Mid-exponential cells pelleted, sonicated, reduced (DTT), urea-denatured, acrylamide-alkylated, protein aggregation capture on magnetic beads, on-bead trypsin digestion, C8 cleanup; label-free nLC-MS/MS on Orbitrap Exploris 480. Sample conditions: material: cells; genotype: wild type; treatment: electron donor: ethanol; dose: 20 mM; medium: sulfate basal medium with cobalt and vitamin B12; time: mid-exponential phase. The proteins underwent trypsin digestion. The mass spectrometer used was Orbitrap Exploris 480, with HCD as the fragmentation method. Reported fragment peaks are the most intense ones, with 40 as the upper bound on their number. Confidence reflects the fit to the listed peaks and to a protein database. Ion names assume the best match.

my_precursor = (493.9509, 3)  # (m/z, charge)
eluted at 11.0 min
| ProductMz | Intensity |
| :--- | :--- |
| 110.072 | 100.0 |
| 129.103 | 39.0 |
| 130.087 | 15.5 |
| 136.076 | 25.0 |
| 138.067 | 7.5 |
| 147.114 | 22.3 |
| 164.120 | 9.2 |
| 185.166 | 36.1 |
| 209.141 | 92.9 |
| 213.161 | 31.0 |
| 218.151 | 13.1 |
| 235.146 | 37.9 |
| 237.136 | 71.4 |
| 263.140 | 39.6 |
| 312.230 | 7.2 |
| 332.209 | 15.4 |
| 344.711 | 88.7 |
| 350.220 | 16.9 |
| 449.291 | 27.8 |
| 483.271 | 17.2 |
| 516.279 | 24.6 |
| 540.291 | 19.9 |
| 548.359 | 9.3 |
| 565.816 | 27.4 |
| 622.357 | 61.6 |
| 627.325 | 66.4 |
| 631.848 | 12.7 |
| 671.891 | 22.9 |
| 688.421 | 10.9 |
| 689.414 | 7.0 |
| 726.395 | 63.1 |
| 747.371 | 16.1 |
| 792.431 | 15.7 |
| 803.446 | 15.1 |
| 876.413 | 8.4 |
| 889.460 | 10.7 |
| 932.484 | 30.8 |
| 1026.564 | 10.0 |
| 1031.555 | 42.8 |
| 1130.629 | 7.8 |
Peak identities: 110.072: imm. H; 129.103: y1-H2O; 130.087: y1-NH3; 147.114: y1; 185.166: internal-VL-CO; 209.141: a2; 213.161: internal-VL; 218.151: y2; 237.136: b2; 312.230: internal-VLV; 332.209: b3-H2O; 344.711: y6^2; 350.220: b3; 449.291: b4; 516.279: y9^2; 548.359: b5; 565.816: y10^2; 622.357: y11^2; 631.848: b11^2; 671.891: y12^2; 688.421: y6; 792.431: b7; 803.446: y7; 932.484: y8; 1031.555: y9; 1130.629: y10
Sequences that fit:
  HVLVVEDSRVQAK (almost certain)
Monoisotopic mass: 1478.8205 Da
Mass error: +7.0 ppm
Share of listed intensity explained: 72%
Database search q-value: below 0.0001
Source protein: Two-component system response regulator (C3Y92_07975, A0A4P6HJ97)
Neutral mass: 1478.831 Da